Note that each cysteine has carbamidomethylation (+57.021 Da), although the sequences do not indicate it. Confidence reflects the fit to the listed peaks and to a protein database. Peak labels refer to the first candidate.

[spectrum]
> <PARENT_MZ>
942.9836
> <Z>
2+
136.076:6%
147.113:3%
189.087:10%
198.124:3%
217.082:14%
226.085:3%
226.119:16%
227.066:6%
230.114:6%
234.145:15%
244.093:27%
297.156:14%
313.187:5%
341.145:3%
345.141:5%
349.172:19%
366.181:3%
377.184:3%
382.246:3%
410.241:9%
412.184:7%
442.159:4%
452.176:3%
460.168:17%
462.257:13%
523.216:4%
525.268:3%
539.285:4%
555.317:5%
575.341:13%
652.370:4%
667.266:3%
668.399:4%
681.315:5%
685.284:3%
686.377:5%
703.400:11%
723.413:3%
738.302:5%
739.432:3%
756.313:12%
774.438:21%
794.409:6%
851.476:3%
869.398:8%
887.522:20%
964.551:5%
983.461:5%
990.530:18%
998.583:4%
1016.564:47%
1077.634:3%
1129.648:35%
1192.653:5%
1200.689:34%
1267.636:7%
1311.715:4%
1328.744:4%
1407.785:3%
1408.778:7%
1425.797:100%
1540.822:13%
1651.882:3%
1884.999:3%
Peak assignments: 147.113 = y1; 234.145 = y2; 349.172 = y3; 462.257 = y4; 575.341 = y5; 703.400 = y6; 774.438 = y7; 887.522 = y8; 1016.564 = y9; 1129.648 = y10; 1200.689 = y11; 1328.744 = y12; 1425.797 = y13; 1540.822 = y14; 217.082 = b2; 345.141 = b3; 460.168 = b4; 685.284 = b6; 756.313 = b7; 869.398 = b8; 686.377 = y6-NH3; 1311.715 = y12-NH3; 1407.785 = y13-H2O; 1408.778 = y13-NH3; 442.159 = b4-H2O; 667.266 = b6-H2O; 738.302 = b7-H2O; 189.087 = a2; 198.124 = int(PQ-CO); 226.119 = int(PQ); 244.093 = int(QD); 297.156 = int(PQA); 313.187 = int(QAI); 341.145 = int(QDP); 410.241 = int(PQAI); 412.184 = int(DPQA); 539.285 = int(PQAIE); 652.370 = int(PQAIEL)
Top hit: SEQDPQAIELAQLIDSK
P(correct): 99%
Theoretical neutral mass: 1883.9476 Da | Error: +2.7 ppm | Matched intensity: 81% | Bonds covered: 15 of 16 | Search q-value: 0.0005 | Observed mass: 1883.953 Da

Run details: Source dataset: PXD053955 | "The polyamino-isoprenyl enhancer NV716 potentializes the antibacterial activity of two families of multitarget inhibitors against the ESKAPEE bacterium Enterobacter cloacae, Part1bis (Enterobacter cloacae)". The origin of the sample is Enterobacter cloacae. Conditions of this sample: strain: ATCC 23355; material: cell lysate; extract: streptavidin enrichment of click-labelled proteins. Protein cleavage by trypsin. Measured on Q Exactive Plus. Where isotope peaks gave a fragment's charge, it was converted to its singly charged m/z.